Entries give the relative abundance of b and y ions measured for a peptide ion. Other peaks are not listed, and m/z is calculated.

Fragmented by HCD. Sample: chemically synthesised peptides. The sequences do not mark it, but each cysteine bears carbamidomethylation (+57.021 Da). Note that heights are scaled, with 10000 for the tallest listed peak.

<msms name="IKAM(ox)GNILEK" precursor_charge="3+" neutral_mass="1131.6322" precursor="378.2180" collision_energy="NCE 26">
<mz_array>147.113 242.186 276.155 316.165 389.239 410.715 446.234 460.259 502.324 510.281 517.280 631.323 673.388 744.407 891.460</mz_array>
<intensity_array>4089 659 3298 677 6533 314 798 555 2192 10000 1171 3826 1608 1538 497</intensity_array>
<assignment>"y(1)" "b(2)" "y(2)" "b(6)^2" "y(3)" "y(7)^2" "y(8)^2" "b(4)" "y(4)" "y(9)^2" "b(5)" "b(6)" "y(6)" "b(7)" "y(8)"</assignment>
</msms>

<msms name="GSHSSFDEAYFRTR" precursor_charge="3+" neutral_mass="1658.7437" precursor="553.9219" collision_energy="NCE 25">
<mz_array>145.061 175.119 216.638 276.167 282.120 290.172 369.152 371.703 407.222 424.164 456.184 471.743 529.257 579.336 602.791 646.307 689.823 692.799 718.279 742.399 743.323 758.352 847.322 918.359</mz_array>
<intensity_array>175 228 25 72 1675 35 915 77 1589 34 167 3045 478 53 920 3685 10000 74 696 40 61 843 298 101</intensity_array>
<assignment>"b(2)" "y(1)" "y(3)^2" "y(2)" "b(3)" "y(4)^2" "b(4)" "y(5)^2" "y(6)^2" "b(8)^2" "b(5)" "y(7)^2" "y(8)^2" "y(4)" "y(9)^2" "y(10)^2" "y(11)^2" "b(12)^2" "b(7)" "y(5)" "b(13)^2" "y(12)^2" "b(8)" "b(9)"</assignment>
</msms>

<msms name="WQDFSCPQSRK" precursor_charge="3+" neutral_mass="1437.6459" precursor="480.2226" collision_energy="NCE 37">
<mz_array>147.113 303.214 308.182 315.145 388.198 390.246 430.172 431.714 505.248 518.305 562.761 577.241 615.357 626.791 664.273 775.388 862.420 1009.488 1124.515</mz_array>
<intensity_array>307 270 1454 427 795 1427 317 421 335 1488 255 119 10000 44 51 1716 2100 563 188</intensity_array>
<assignment>"y(1)" "y(2)" "y(5)^2" "b(2)" "y(6)^2" "y(3)" "b(3)" "y(7)^2" "y(8)^2" "y(4)" "y(9)^2" "b(4)" "y(5)" "y(10)^2" "b(5)" "y(6)" "y(7)" "y(8)" "y(9)"</assignment>
</msms>

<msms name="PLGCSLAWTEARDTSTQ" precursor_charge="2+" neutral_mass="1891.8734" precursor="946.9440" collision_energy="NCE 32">
<mz_array>147.076 211.144 248.124 268.166 335.156 428.196 436.204 515.228 628.312 671.832 699.349 707.332 729.346 733.350 778.369 779.870 823.386 841.876 873.909 885.429 907.412 986.476 1008.459 1115.519 1186.556 1194.539 1265.576 1342.657 1378.660 1457.684 1465.692 1625.722 1682.744</mz_array>
<intensity_array>1395 3826 1448 3860 284 3374 107 1790 1489 116 2622 1483 334 86 3767 300 294 85 262 870 3035 431 8784 288 122 10000 8940 148 2107 147 2374 499 1786</intensity_array>
<assignment>"y(1)" "b(2)" "y(2)" "b(3)" "y(3)" "b(4)" "y(4)" "b(5)" "b(6)" "b(12)^2" "b(7)" "y(6)" "b(13)^2" "y(13)^2" "y(7)" "b(14)^2" "b(15)^2" "y(15)^2" "b(16)^2" "b(8)" "y(8)" "b(9)" "y(9)" "b(10)" "b(11)" "y(10)" "y(11)" "b(12)" "y(12)" "b(13)" "y(13)" "y(14)" "y(15)"</assignment>
</msms>

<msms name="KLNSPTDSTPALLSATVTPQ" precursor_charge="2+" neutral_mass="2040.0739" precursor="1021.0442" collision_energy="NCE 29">
<mz_array>147.076 244.129 345.177 443.261 613.325 669.867 713.383 756.389 799.425 899.483 944.468 1112.558 1225.642 1338.726 1496.796</mz_array>
<intensity_array>2124 10000 2749 302 958 788 630 457 451 867 900 765 717 691 254</intensity_array>
<assignment>"y(1)" "y(2)" "y(3)" "b(4)" "b(12)^2" "b(13)^2" "b(14)^2" "b(7)" "b(16)^2" "b(18)^2" "b(9)" "b(11)" "b(12)" "b(13)" "b(15)"</assignment>
</msms>